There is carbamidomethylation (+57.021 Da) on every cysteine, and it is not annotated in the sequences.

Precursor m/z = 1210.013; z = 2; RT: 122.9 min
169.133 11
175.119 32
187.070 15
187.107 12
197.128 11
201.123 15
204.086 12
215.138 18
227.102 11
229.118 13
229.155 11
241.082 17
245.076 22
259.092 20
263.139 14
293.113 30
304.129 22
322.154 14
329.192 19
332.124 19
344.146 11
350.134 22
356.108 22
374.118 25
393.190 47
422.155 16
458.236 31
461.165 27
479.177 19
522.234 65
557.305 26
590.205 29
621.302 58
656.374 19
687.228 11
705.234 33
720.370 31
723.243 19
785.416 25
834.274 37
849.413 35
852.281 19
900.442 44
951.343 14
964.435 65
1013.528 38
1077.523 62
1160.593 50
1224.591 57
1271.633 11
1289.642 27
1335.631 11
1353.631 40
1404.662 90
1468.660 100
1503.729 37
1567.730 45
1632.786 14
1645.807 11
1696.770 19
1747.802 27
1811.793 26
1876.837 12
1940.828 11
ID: EGYEQ(deam)DEVDEFLDEVVEAM(ox)R - 0.99
Modifications: deamidation on Q5 and oxidation on M19 | Chemical formula: C102H151N23O43S | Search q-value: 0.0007 | Neutral mass: 2418.011 Da | Order not fixed by the main ion series: E1-G2
Marked peaks:
* 1468.660 = y12+
* 1404.662 = y12-CH4SO+
* 964.435 = y8+
* 522.234 = y4+
* 1077.523 = y9+
* 621.302 = y5+
* 1224.591 = y10+
* 1160.593 = y10-CH4SO+
* 393.190 = y3+
* 1567.730 = y13+
* 900.442 = y8-CH4SO+
* 1353.631 = y11+
* 1013.528 = y9-CH4SO+
* 1503.729 = y13-CH4SO+
* 834.274 = b7-H2O+
* 849.413 = y7+
* 705.234 = b6-H2O+
* 175.119 = y1+
* 720.370 = y6+
* 458.236 = y4-CH4SO+
* 293.113 = int YE
* 590.205 = b5-H2O+
* 461.165 = b4-H2O+
* 1289.642 = y11-CH4SO+
* 1747.802 = y15-CH4SO+
* 1811.793 = y15+
* 557.305 = y5-CH4SO+
* 374.118 = int EQ(deam)D
* 785.416 = y7-CH4SO+
* 245.076 = int Q(deam)D
* 356.108 = int EQ(deam)D-H2O
* 350.134 = b3+
* 259.092 = int EQ(deam)
* 852.281 = b7+
* 332.124 = b3-H2O+
* 723.243 = b6+
* 329.192 = y3-CH4SO+
* 656.374 = y6-CH4SO+
* 479.177 = b4+
* 1696.770 = y14+
* 241.082 = int EQ(deam)-H2O
* 422.155 = int YEQ(deam)
* 201.123 = int EV-CO
* 187.070 = b2+
* 322.154 = y2+
* 229.118 = int EV
* 1876.837 = y16-CH4SO+
* 1940.828 = y16+
* 344.146 = int DEV
* 1335.631 = y11-H2O+

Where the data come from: The proteins were cleaved with trypsin. The instrument was Q Exactive Plus, and the fragmentation method was HCD.